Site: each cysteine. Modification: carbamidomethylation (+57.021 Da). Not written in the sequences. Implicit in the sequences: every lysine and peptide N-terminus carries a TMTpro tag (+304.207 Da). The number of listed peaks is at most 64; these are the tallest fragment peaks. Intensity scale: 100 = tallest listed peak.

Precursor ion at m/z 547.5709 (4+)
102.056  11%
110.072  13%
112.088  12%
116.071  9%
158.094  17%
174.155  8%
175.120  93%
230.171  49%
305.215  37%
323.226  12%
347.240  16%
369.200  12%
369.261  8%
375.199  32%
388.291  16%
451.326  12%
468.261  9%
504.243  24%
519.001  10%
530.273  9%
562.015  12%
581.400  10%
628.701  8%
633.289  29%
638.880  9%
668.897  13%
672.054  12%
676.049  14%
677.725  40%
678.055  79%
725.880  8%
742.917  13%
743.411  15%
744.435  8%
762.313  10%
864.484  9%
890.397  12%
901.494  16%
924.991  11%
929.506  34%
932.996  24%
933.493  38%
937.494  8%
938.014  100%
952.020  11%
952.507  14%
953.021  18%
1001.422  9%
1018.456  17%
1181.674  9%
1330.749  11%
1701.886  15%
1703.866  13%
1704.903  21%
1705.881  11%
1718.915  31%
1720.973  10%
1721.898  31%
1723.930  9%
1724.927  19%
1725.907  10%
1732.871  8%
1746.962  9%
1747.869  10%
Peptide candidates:
- KKQQEEEAER [0.99]
PTMs: only the fixed ones
Formula: C75[13C]21H162N20[15N]6O30
Intensity explained: 28%
Bonds covered: 9 of 9
Precursor neutral mass: 2186.254 Da
Residues the ladder does not order: none
Identified fragments: 102.056: immonium E, 112.088: immonium R-NH3, 158.094: y1-NH3, 175.120: y1, 305.215: cleaved tag, 369.261: b1^2+, 375.199: y3, 504.243: y4, 519.001: b5^3+, 562.015: b6^3+, 628.701: b8^3+, 633.289: y5, 725.880: y9^2+, 762.313: y6, 890.397: y7, 1001.422: y8-NH3, 1018.456: y8

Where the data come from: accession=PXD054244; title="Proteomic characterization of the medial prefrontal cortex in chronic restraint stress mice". The sample comes from Mus musculus. Experimental condition: material: medial prefrontal cortex. Proteins were cut into peptides with trypsin. Instrument of acquisition: Orbitrap Fusion Lumos.